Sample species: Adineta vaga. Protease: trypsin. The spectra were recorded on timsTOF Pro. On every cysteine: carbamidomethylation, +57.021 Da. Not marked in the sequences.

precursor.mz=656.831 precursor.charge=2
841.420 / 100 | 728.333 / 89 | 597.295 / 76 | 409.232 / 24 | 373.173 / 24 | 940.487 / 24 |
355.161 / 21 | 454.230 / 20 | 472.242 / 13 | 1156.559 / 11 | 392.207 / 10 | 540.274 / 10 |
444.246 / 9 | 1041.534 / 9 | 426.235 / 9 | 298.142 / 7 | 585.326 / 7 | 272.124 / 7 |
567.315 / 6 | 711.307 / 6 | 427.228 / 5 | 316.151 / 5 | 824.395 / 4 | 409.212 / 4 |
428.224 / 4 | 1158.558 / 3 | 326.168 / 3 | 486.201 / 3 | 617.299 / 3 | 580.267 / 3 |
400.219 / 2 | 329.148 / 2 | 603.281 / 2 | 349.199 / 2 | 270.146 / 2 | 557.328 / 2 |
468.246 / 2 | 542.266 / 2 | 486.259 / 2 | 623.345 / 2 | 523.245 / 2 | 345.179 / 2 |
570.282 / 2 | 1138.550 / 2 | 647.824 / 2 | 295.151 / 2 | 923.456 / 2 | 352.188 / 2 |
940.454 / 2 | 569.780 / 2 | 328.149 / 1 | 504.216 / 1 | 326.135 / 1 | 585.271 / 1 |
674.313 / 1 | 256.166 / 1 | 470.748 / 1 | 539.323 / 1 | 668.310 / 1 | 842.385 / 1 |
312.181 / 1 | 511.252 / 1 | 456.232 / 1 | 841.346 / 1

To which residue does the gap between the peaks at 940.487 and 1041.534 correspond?
The two peaks differ by 101.047; this matches threonine (T), residue mass 101.048.

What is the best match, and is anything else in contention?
{"GVDTVIMGMPHR": "99%"}

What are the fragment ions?
b3 272.124, y2-NH3 295.151, internal-VDT-H2O 298.142, y2 312.181, internal-VDT 316.151, a4 345.179, b4-H2O 355.161, b4 373.173, y3-NH3 392.207, y3 409.232, a5 444.246, b5-H2O 454.230, y8^2 470.748, b5 472.242, y4-NH3 523.245, y4 540.274, a6 557.328, b6-H2O 567.315, b11^2 569.780, b11^2 M+1 570.282, y5-NH3 580.267, b6 585.326, y5 597.295, precursor-H2O^2 647.824, y6-NH3 711.307, y6 728.333, y7-NH3 824.395, y7 841.420, y8-NH3 923.456, y8 940.487, y9 1041.534, b11 1138.550, y10 1156.559